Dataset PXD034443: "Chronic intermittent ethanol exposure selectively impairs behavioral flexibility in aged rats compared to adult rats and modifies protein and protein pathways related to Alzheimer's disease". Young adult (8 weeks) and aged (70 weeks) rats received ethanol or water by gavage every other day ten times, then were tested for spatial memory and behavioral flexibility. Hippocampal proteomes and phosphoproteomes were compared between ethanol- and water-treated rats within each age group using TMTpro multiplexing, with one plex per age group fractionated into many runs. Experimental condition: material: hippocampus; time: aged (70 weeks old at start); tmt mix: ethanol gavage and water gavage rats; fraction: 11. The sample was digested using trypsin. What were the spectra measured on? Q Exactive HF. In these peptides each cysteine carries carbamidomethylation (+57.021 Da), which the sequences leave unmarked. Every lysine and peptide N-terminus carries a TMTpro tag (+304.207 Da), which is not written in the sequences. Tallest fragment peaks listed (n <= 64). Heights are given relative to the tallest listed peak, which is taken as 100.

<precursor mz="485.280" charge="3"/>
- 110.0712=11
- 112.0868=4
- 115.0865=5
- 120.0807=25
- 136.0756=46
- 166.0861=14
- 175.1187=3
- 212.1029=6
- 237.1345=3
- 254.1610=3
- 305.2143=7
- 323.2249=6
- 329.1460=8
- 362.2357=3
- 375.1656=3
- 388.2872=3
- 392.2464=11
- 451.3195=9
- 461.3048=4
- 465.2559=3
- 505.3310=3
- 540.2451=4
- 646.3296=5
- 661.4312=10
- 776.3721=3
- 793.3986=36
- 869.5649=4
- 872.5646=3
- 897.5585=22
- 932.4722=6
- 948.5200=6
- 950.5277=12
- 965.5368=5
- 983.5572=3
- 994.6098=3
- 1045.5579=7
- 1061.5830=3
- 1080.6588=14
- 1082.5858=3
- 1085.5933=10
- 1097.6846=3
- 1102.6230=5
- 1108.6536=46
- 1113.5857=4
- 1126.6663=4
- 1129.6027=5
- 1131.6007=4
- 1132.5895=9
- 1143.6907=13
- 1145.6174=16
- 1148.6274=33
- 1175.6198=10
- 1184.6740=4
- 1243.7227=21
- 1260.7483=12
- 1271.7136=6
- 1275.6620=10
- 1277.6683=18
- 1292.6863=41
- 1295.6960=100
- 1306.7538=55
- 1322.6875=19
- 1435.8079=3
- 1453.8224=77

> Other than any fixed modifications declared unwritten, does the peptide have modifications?
The answer is no.

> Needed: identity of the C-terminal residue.
Phenylalanine, i.e. F.

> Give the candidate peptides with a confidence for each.
#1 SLRPRPNYF (near certain, 99%)

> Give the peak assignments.
112.0868 imm. R-NH3
120.0807 imm. F
136.0756 imm. Y
166.0861 y1
305.2143 cleaved tag
329.1460 y2
375.1656 int(PNY)
392.2464 b1
465.2559 int(PRPN)
505.3310 b2
540.2451 y4
661.4312 b3
776.3721 y6-NH3
793.3986 y6
897.5585 b5-NH3
932.4722 y7-NH3
994.6098 b6-NH3
1045.5579 y8-NH3
1108.6536 b7-NH3
1271.7136 b8-NH3
1453.8224 prec